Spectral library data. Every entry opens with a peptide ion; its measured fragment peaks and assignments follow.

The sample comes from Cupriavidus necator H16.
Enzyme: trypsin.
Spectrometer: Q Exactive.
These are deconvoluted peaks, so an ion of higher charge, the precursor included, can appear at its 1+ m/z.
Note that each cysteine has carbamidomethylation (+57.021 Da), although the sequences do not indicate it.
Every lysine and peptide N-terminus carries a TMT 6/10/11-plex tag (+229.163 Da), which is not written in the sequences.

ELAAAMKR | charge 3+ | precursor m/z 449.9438
102.056 4 imm. E
104.054 5 imm. M
110.072 4
112.088 4 imm. R-NH3
115.087 2
116.072 2
120.081 7
132.103 3
136.076 4
143.118 2
158.093 3 y_1-NH3
168.078 2
172.061 2
173.150 3
175.120 19 y_1
187.109 6
188.161 3
213.122 4
230.171 33 tag ion
235.109 2
244.167 2
301.208 2
329.239 2
331.219 4 a_1
359.214 9 b_1
376.277 9
386.261 3
411.197 2
447.315 3
458.282 3
472.298 8 b_2
489.307 1
515.306 2
515.351 5 y_2-NH3
529.320 3
543.335 13 b_3
555.310 3
576.356 2
586.837 2
587.357 3 b_7(2+)
603.389 2
614.373 15 b_4
646.391 3 y_3-NH3
685.408 7 b_5
717.427 2 y_4-NH3
788.464 2 y_5-NH3
805.494 2 y_5
833.478 3
876.533 4 y_6
989.617 9 y_7
1016.557 2
1031.566 2
1033.568 10
1037.591 2
1101.672 2
1118.659 6
1145.718 3
1174.672 3
1190.695 63
1193.780 5
1219.695 2
1347.823 100 parent
1348.911 7
1638.969 2
Certainty: 99%